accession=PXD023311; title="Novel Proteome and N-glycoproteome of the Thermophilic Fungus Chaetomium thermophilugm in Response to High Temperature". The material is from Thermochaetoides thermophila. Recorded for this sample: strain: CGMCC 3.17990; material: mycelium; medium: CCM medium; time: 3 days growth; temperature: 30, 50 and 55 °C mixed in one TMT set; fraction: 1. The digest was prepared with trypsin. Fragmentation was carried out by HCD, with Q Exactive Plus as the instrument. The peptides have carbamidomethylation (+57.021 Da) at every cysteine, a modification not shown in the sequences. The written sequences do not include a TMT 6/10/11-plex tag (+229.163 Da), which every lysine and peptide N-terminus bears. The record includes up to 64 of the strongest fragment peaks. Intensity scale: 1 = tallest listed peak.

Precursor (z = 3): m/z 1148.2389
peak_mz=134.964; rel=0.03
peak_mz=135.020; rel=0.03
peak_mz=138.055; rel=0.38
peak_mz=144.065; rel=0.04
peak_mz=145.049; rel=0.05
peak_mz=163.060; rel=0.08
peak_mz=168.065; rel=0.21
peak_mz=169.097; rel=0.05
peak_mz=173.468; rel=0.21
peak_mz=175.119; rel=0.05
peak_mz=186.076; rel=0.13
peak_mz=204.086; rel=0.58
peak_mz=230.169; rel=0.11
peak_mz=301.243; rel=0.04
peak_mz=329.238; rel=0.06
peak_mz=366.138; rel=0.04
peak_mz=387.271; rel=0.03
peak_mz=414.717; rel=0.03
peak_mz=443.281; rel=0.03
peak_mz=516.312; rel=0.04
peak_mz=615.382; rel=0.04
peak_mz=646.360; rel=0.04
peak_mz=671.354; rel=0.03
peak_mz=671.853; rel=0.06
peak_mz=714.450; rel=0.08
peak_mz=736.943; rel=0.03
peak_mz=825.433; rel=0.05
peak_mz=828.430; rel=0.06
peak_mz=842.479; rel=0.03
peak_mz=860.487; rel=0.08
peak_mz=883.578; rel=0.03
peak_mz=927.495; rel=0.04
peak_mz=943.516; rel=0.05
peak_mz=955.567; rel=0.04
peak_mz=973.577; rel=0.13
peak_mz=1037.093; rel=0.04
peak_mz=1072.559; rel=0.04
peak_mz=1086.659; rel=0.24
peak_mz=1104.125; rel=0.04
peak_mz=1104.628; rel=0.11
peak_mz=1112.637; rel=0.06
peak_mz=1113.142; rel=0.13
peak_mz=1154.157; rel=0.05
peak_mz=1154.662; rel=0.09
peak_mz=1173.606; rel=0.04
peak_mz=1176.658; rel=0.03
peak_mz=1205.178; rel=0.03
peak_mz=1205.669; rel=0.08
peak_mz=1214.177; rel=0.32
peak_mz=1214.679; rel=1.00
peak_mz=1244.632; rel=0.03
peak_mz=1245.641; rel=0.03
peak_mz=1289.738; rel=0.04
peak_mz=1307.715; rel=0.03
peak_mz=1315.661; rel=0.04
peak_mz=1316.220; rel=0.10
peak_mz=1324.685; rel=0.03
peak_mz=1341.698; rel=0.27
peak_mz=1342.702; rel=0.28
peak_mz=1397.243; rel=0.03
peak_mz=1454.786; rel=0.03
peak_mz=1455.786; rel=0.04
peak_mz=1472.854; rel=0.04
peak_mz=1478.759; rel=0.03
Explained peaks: 138.055 oxonium HexNAc fragment, 144.065 oxonium HexNAc fragment, 168.065 oxonium HexNAc-2H2O, 169.097 int(PA), 175.119 y1, 186.076 oxonium HexNAc-H2O, 204.086 oxonium HexNAc, 230.169 cleaved tag, 301.243 a1, 329.238 b1, 366.138 oxonium HexHexNAc, 387.271 y3, 443.281 b2, 516.312 y4, 615.382 y5, 671.354 y12²⁺, 671.853 y12²⁺ isotope, 714.450 y6, 883.578 b6, 943.516 y8, 1072.559 y9, 1112.637 Y0²⁺, 1113.142 Y0²⁺ isotope, 1173.606 y10, 1214.177 Y1²⁺, 1214.679 Y1²⁺ isotope, 1341.698 y12, 1342.702 y12 isotope, 1454.786 y13, 1455.786 y13 isotope
Peptide candidates:
#1 VN[Glycan:HexNAc2Hex5]ITILPATENDVVEIVR picked at isotope +2, probability 90%
PTMs: an N-glycan of composition HexNAc2Hex5 on N2; Share of listed intensity explained: 68%; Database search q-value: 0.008; Protein match: Putative FAD binding protein (CTHT_0046740, G0S9Q6); Species: Chaetomium thermophilum; Order taken from the database: I3-I5, P7-A8, N11-D12, I16-V17